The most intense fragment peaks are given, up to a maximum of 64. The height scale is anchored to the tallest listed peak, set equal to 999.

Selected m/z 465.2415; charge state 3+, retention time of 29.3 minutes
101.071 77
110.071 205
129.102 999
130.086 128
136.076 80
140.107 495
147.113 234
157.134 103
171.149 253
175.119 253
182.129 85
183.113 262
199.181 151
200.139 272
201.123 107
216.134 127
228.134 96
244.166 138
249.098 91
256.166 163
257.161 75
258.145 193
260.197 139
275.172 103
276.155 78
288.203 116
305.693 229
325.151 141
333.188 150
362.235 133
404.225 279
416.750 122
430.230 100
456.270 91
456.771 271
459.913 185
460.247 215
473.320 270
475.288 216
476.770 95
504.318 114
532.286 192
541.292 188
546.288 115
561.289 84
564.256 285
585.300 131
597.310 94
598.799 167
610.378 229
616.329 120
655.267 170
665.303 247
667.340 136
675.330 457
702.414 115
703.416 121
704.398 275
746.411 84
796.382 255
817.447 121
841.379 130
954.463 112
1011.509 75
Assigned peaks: 175.119 is y(1); 182.129 is b(2)-H2O; 183.113 is b(2)-NH3; 200.139 is b(2); 333.188 is y(3); 404.225 is y(4); 430.230 is y(8)-H2O++; 564.256 is y(5); 616.329 is b(6); 665.303 is y(6)
Candidate: AKSETVLTC[Carbamidomethyl]ATGR - almost certain, 99%
Elemental formula: C56H100N18O21S; Monoisotopic mass: 1392.7031 Da; Bond coverage: 7 of 12; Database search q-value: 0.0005; Protein match: Integrin alpha-3 (ITGA3, P26006); Observed mass: 1392.703 Da; Order not shown by the fragments: A1-K2, S3-V6, T11-G12

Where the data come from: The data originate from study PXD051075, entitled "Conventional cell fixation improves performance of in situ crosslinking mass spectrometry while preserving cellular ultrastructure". Species listed for the study: Escherichia coli and Homo sapiens. The sample: strain: A549; material: cells; treatment: no fixation; dose: 1 mM labeling reagent; time: 30 min labeling; medium: Ham's F-12K with 10% FBS. Digestion protease: trypsin. The fragmentation method was HCD, and the measurements were made on Orbitrap Eclipse.